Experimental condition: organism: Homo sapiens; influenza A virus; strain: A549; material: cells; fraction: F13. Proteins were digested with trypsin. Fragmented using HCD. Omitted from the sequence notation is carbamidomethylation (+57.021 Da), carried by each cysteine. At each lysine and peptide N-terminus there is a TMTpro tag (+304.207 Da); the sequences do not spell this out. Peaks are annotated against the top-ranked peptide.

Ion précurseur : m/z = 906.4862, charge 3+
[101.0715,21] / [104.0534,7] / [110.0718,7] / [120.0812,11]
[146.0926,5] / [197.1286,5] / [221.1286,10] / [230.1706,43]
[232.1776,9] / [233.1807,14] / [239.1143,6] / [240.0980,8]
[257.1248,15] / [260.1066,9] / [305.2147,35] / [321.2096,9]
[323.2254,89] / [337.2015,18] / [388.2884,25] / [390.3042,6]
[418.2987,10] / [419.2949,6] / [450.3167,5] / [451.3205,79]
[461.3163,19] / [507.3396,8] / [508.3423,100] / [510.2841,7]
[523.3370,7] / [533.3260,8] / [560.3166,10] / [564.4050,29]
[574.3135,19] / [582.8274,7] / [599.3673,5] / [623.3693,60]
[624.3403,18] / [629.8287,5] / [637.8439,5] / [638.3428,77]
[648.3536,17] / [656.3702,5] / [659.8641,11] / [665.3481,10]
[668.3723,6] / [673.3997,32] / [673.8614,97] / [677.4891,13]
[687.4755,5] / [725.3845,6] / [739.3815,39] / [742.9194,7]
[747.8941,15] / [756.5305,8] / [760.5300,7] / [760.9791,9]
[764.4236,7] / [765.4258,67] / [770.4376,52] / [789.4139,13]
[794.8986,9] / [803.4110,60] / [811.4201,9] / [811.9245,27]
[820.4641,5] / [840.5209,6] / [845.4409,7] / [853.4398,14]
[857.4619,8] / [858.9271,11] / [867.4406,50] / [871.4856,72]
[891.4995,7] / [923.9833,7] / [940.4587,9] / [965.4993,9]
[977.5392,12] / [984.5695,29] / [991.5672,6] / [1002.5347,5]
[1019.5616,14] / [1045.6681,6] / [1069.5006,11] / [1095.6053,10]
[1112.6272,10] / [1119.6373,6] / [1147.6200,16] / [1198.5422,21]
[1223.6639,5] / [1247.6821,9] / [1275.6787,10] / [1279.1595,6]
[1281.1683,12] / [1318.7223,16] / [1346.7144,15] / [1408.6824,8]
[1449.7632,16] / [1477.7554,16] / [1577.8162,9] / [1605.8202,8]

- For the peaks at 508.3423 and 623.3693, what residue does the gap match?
  With a residue mass of 115.0269, aspartate (D) matches the gap of 115.0270.

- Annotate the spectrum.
  451.3205 (y1); 508.3423 (y2); 623.3693 (y3); 770.4376 (y4); 871.4856 (y5); 984.5695 (y6); 1112.6272 (y7); 461.3163 (b1); 673.3997 (b3); 337.2015 (b3(2+)); 820.4641 (b4); 891.4995 (b5); 1019.5616 (b6); 510.2841 (b6(2+)); 1147.6200 (b7); 574.3135 (b7(2+)); 1275.6787 (b8); 638.3428 (b8(2+)); 1346.7144 (b9); 673.8614 (b9(2+)); 1477.7554 (b10); 739.3815 (b10(2+)); 1605.8202 (b11); 803.4110 (b11(2+)); 867.4406 (b12(2+)); 923.9833 (b13(2+)); 1095.6053 (y7-NH3); 1223.6639 (y8-NH3); 656.3702 (b3-NH3); 1002.5347 (b6-NH3); 629.8287 (b8-NH3(2+)); 665.3481 (b9-NH3(2+)); 794.8986 (b11-NH3(2+)); 858.9271 (b12-NH3(2+)); 965.4993 (b14-H2O(2+)); 991.5672 (a6); 1247.6821 (a8); 1318.7223 (a9); 1449.7632 (a10); 1577.8162 (a11); 257.1248 (QQ internal); 260.1066 (MQ internal); 101.0715 (imm(Q)); 104.0534 (imm(M)); 120.0812 (imm(F)); 305.2147 (intact tag)

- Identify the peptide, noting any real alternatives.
  RPDFAQQQAMQQLTFDGK
Confidence: high, 99%

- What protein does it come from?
  pre-mRNA 3' end processing protein WDR33 (WDR33, Q9C0J8, Homo sapiens), residues 29 to 46.

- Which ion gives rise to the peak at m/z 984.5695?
  Peak m/z 984.5695 -> y6: the last 6 residues (LTFDGK), charge 1+.

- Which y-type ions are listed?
  y1, y2, y3, y4, y5, y6 and y7.

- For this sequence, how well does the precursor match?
  Compared with the calculated m/z (906.4823), the error amounts to +4.2 ppm.